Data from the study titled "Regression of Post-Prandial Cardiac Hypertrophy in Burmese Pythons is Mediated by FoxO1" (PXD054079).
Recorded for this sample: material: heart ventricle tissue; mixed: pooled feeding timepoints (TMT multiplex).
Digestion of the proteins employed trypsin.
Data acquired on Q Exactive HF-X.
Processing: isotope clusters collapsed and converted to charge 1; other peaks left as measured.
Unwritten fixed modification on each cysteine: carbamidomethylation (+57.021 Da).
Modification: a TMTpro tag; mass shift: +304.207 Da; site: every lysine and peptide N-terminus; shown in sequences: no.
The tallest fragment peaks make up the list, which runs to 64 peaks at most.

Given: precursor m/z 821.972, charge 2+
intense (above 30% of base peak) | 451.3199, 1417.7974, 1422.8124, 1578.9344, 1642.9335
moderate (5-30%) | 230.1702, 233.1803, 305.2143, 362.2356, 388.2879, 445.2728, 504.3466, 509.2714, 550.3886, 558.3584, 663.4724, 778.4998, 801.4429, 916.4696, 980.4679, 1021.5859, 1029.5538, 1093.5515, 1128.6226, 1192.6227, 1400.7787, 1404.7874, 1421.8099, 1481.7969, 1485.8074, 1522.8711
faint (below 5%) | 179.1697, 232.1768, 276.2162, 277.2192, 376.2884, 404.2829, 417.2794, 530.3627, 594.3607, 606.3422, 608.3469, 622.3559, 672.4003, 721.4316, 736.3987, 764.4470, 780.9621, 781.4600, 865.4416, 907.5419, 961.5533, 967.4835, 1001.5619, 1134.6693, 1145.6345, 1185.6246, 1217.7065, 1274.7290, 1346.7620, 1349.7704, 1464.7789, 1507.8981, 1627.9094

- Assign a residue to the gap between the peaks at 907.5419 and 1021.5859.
  Between the peaks lies a gap of 114.0440, matching asparagine (N), for which the residue mass is 114.0429.

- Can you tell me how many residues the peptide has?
  Residues: 9.

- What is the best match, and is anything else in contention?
  GM[Oxidation]INEDIVK (high)

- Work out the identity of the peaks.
  - whole tag, 305.2143
- b1, 362.2356
- y5-H2O²⁺, 445.2728
- y1, 451.3199
- b2, 509.2714
- y2, 550.3886
- b3-CH4SO, 558.3584
- a3, 594.3607
- b3, 622.3559
- y3, 663.4724
- b4-CH4SO, 672.4003
- b4, 736.3987
- y4, 778.4998
- b5-CH4SO, 801.4429
- b5, 865.4416
- y5, 907.5419
- b6-CH4SO, 916.4696
- b6, 980.4679
- y6, 1021.5859
- b7-CH4SO, 1029.5538
- b7, 1093.5515
- b8-CH4SO, 1128.6226
- y7, 1134.6693
- b8, 1192.6227
- y8-CH4SO, 1217.7065
- prec, 1642.9335

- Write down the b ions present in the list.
  b1, b2, b3, b4, b5, b6, b7 and b8.

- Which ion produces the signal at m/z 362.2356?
  It is b1 at m/z 362.2356: the first residue (G), charge 1+.